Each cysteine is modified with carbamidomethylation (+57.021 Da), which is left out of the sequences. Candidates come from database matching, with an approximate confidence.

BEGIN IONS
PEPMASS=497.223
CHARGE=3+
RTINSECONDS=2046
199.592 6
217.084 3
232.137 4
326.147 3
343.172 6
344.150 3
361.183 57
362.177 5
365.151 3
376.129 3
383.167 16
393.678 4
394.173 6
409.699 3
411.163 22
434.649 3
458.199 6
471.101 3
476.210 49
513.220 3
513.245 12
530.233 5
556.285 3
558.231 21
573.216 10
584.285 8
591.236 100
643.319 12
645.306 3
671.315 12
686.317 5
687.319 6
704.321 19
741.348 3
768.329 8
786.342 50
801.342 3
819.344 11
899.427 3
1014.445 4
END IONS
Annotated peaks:
mz,ion
232.137,y2
343.172,y3-H2O
361.183,y3
383.167,a4
393.678,b7 2+
411.163,b4
458.199,y4-H2O
476.210,y4
513.245,internal HFLD
530.233,a5
558.231,b5
591.236,y5
643.319,a6
671.315,b6
704.321,y6
768.329,b7-H2O
786.342,b7
801.342,y7-H2O
819.344,y7
899.427,b8
1014.445,b9
Best candidate: DSAHFLDLDDEGR
Reliability: confident, 99%
Mods: none | Chemical formula: C62H92N18O25 | Monoisotopic mass: 1488.6481 Da | Share of listed intensity explained: 84% | Protein match: Zinc dependent phospholipase C/S1-P1 nuclease-family protein (CCNA_01183, A0A0H3C6P5) | Residues: 81-93 | Species: Caulobacter vibrioides | Order not shown by the fragments: D1-H4, G12-R13

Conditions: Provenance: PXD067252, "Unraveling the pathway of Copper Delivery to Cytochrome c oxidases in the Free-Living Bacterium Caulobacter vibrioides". The sample derives from Caulobacter vibrioides NA1000. Proteins were cut into peptides with trypsin. The data come from timsTOF Pro.